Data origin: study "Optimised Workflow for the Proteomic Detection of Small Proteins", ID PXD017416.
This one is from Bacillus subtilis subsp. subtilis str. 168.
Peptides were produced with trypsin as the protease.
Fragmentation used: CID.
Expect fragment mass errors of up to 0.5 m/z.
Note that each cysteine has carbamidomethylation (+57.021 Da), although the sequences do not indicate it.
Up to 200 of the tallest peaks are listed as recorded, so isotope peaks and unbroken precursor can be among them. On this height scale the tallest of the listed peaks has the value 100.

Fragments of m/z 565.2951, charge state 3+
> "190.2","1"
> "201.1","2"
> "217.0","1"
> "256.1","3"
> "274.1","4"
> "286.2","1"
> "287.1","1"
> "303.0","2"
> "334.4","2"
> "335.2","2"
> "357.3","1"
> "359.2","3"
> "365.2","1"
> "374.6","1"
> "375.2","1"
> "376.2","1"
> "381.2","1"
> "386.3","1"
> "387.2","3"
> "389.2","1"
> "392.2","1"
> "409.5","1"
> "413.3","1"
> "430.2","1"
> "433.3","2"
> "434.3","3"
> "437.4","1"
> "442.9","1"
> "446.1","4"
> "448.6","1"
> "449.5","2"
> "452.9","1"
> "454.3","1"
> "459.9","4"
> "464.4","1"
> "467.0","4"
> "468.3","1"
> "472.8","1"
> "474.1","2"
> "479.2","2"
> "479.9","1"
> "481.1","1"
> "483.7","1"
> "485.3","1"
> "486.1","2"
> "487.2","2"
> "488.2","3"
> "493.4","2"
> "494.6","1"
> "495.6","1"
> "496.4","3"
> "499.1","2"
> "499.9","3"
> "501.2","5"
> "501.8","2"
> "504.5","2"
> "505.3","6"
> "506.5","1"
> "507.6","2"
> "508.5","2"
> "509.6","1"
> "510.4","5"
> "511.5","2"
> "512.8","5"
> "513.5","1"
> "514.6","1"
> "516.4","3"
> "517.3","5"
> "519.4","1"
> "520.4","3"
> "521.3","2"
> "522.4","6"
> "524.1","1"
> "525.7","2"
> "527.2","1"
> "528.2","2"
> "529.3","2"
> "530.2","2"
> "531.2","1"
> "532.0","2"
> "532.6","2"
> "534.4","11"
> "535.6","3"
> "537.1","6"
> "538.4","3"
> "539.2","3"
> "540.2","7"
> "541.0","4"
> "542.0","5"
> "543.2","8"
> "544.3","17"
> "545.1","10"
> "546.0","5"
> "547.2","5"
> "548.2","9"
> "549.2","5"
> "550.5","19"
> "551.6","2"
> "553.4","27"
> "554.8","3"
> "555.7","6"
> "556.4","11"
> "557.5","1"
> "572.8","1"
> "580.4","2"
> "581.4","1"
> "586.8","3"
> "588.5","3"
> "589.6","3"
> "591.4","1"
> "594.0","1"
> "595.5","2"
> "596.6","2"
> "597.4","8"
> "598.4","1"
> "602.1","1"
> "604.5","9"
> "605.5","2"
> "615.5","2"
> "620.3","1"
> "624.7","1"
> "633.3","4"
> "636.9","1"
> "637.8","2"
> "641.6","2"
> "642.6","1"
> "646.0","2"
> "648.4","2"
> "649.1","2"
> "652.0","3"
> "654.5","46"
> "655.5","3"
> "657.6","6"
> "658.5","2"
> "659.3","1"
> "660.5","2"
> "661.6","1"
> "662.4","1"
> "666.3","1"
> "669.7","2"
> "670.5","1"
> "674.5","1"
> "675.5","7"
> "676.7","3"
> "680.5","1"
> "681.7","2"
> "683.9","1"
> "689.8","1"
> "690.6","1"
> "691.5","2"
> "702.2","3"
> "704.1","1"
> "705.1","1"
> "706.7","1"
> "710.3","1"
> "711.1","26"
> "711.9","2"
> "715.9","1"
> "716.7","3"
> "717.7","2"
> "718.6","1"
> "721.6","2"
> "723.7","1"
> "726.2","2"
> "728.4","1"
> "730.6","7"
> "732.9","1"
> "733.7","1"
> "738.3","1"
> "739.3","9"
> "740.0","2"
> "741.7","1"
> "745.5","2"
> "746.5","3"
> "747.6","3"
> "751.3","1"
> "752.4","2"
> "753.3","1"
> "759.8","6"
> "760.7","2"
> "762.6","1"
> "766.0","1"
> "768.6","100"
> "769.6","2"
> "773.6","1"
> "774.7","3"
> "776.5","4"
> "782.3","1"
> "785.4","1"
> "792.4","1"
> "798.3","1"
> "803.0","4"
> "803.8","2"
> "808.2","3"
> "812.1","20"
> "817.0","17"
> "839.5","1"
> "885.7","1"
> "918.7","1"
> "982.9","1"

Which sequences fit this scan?
ASDINNFRTAVLMNK
Est. probability: 99%
Not ruled out: nothing close

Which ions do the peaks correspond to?
274.1 = b3, 387.2 = b4, 505.3 = y4, 604.5 = y5, 605.5 = y5+i, 615.5 = b6, 654.5 = y11²⁺, 675.5 = y6, 676.7 = y6+i, 711.1 = y12²⁺, 768.6 = y13²⁺, 776.5 = y7, 812.1 = y14²⁺

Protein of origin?
Uncharacterized protein YtoQ (ytoQ, O34305), residues 63 to 77.

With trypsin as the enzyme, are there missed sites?
Missed cleavages: 1; C-terminal to R8.

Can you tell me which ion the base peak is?
It is y13²⁺ at m/z 768.6: the last 13 residues (DINNFRTAVLMNK), charge 2+.